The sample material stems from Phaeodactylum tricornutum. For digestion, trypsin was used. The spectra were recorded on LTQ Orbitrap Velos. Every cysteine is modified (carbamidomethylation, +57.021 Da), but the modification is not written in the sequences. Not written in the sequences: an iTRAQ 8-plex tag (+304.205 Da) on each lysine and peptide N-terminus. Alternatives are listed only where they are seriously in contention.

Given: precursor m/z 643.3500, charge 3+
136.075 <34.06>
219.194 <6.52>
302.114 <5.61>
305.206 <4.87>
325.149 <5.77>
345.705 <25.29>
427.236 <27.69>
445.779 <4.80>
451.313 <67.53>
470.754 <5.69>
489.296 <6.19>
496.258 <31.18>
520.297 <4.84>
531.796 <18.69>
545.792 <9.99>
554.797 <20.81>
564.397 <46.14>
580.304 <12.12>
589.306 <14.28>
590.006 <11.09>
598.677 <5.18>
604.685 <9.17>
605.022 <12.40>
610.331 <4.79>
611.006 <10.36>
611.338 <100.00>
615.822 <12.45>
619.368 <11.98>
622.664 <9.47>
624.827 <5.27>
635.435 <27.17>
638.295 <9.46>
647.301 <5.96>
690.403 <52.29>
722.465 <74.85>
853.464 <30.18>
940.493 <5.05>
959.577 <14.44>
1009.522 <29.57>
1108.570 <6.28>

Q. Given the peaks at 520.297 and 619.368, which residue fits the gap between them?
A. A gap of 99.071 fits valine (V), residue mass 99.068.

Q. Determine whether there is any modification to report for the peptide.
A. Yes (phosphorylation on S8).

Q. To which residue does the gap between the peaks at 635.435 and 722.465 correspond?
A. They sit 87.030 apart, and that matches serine (S) (residue mass 87.032).

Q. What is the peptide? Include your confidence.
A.
#1 AGSVAYSS[Phospho]VSAIK (98%)

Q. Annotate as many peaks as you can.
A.
ion	m/z
y1	451.313
y2	564.397
y3	635.435
y4	722.465
b3	520.297
b4	619.368
b5	690.403
b6	853.464
b7	940.493
y6-H3PO4 2+	445.779
y7-H3PO4 2+	489.296
b8-H3PO4	1009.522
b9-H3PO4	1108.570
imm Y	136.075

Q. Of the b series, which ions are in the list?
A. b3, b4, b5, b6 and b7.

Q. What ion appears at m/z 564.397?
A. At m/z 564.397: y2, corresponding to the last 2 residues (IK), charge 1+.